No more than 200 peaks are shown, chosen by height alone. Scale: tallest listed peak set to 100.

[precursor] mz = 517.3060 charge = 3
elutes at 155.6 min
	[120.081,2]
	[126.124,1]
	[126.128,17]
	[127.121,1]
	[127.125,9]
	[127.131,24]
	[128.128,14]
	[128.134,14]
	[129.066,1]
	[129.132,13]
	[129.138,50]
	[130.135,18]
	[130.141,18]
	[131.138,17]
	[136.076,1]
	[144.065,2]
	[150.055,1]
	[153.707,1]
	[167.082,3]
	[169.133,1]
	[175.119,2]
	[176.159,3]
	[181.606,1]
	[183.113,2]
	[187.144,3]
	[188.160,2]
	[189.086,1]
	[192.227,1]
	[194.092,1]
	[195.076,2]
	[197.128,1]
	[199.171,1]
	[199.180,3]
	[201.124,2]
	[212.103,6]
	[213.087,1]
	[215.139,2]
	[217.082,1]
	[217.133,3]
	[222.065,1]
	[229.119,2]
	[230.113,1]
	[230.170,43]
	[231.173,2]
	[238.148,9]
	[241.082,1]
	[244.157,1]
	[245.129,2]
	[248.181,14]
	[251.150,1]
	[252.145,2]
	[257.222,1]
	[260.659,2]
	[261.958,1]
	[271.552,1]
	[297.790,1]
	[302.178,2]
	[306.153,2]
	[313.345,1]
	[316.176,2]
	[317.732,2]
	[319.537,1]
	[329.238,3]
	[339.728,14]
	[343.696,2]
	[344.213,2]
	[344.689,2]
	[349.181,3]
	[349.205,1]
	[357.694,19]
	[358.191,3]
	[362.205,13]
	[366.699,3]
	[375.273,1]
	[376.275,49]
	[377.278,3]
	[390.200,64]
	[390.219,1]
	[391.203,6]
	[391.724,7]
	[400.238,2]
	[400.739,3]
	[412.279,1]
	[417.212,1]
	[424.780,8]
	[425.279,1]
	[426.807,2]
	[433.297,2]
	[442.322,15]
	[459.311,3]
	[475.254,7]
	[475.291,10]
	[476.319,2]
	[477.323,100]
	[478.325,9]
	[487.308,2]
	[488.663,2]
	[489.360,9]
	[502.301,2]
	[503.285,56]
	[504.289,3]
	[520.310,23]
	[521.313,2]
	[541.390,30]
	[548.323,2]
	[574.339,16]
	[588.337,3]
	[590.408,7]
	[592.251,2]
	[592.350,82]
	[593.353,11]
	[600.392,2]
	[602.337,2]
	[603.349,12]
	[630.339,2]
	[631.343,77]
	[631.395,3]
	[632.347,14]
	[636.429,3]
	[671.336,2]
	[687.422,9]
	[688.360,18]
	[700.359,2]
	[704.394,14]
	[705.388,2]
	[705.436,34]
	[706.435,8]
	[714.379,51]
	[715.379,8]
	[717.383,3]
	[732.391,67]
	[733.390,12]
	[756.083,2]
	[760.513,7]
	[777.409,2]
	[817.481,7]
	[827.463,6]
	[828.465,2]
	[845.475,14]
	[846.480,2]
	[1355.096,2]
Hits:
1. [TMT6plex]-C[Carbamidomethyl]LQTLLDTK[TMT6plex] (near certain)
Formula: C62[13C]8H122N14[15N]2O20S; Calculated mass: 1548.8951 Da; Intensity explained: 76%; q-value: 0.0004; Protein: Stalled ribosome sensor GCN1 (GCN1, Q92616); Taxon: Homo sapiens; Observed mass: 1548.896 Da
Fragment assignments:
126.124 → reporter
126.128 → reporter
127.121 → reporter
127.125 → reporter
127.131 → reporter
128.128 → reporter
128.134 → reporter
129.132 → reporter
129.138 → reporter
130.135 → reporter
130.141 → reporter
131.138 → reporter
187.144 → TL-CO internal
189.086 → DT-CO internal
197.128 → TL-H2O internal
201.124 → LD-CO internal
212.103 → QT-H2O internal
215.139 → TL internal
217.082 → DT internal
229.119 → LD internal
230.113 → QT internal
230.170 → cleaved tag
231.173 → cleaved tag 13C
344.213 → y4-H2O 2+
362.205 → a1
376.275 → y1
377.278 → y1 13C
390.200 → b1
391.203 → b1 13C
459.311 → y2-H2O
475.291 → a2
477.323 → y2
478.325 → y2 13C
503.285 → b2
504.289 → b2 13C
574.339 → y3-H2O
592.350 → y3
593.353 → y3 13C
603.349 → a3
631.343 → b3
632.347 → b3 13C
687.422 → y4-H2O
704.394 → a4
705.436 → y4
706.435 → y4 13C
714.379 → b4-H2O
715.379 → b4-H2O 13C
732.391 → b4
733.390 → b4 13C
817.481 → a5
827.463 → b5-H2O
828.465 → b5-H2O 13C
845.475 → b5
846.480 → b5 13C

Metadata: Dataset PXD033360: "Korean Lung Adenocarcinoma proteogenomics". The sample originates from Homo sapiens. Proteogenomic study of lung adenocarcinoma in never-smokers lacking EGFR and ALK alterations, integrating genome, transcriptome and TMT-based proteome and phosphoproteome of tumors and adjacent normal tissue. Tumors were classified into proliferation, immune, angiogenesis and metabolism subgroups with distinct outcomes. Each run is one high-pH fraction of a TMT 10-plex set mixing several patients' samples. Sample conditions: material: lung tissue; clinical group: never-smoker lung adenocarcinoma without EGFR or ALK alteration; extract: tryptic peptides, high-pH reversed-phase fraction, global proteome; fraction: 16. The digest was prepared with trypsin. Fragmentation was carried out by HCD, with Q Exactive as the instrument.